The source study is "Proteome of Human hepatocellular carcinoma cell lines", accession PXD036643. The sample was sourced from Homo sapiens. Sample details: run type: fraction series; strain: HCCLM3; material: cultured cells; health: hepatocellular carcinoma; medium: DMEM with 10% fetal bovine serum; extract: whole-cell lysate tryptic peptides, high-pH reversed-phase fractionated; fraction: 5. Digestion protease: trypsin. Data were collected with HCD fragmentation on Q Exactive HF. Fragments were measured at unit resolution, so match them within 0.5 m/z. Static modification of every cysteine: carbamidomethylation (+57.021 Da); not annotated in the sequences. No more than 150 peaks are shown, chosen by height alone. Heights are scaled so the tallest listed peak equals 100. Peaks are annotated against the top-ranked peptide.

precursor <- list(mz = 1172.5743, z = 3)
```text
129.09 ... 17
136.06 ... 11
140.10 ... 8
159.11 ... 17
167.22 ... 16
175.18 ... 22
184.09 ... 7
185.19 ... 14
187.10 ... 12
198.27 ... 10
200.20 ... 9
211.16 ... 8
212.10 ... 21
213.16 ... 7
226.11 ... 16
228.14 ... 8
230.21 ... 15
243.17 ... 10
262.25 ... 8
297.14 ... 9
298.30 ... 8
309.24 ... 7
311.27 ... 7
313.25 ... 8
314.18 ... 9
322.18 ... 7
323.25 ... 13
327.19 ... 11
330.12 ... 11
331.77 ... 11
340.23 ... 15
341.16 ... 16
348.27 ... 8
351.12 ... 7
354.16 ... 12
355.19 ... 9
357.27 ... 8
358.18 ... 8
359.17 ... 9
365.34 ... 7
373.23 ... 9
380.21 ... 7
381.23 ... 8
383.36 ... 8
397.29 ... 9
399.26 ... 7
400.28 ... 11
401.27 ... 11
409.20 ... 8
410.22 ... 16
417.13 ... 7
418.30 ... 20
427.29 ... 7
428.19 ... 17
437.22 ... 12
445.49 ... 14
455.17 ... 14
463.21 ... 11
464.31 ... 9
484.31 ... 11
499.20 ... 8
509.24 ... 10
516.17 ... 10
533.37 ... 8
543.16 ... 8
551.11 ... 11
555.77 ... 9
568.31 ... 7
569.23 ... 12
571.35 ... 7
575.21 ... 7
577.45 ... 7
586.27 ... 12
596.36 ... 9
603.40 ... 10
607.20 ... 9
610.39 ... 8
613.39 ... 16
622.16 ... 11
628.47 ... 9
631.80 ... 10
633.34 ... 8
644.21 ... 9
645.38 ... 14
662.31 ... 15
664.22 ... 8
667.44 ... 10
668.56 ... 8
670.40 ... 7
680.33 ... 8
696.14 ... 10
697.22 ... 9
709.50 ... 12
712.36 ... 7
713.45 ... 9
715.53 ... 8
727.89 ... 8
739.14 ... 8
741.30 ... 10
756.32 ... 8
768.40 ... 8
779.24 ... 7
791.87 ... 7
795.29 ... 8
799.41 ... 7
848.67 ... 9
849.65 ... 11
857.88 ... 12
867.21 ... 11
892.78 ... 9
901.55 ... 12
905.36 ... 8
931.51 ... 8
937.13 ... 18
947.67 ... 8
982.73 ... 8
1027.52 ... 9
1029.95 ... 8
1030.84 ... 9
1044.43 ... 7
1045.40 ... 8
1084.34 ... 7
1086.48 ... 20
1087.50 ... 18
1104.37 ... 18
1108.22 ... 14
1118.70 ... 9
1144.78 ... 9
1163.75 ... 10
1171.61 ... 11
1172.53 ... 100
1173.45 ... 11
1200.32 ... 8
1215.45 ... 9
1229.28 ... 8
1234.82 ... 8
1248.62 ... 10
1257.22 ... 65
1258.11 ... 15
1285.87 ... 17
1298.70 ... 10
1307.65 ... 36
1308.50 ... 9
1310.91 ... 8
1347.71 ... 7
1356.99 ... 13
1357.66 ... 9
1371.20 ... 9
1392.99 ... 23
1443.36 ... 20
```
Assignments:
- imm W, 159.11
- y1, 175.18
- b2-H2O, 212.10
- b2, 230.21
- y2-H2O, 313.25
- b3-H2O, 340.23
- b3-NH3, 341.16
- b3, 358.18
- y3-H2O, 400.28
- y3, 418.30
- b4-NH3, 428.19
- y4, 533.37
- y5-NH3, 645.38
- y5, 662.31
- y15²⁺ or b15²⁺, 857.88
- y16²⁺ or b16²⁺, 901.55
- y17²⁺, 937.13
- y20²⁺, 1144.78
- y22²⁺, 1257.22
- y23²⁺, 1307.65
- y25²⁺, 1392.99
- y26²⁺, 1443.36
Candidate peptides:
#1 QTQSWTAVTPQQTWASPAEVVDLTLDEDSRR (99%)
Modified residues: none | Calculated mass: 3514.6965 Da | Precursor mass error: +1.3 ppm | Explained intensity: 23% | Backbone bonds with an ion: 12 of 30 | Taxon: Homo sapiens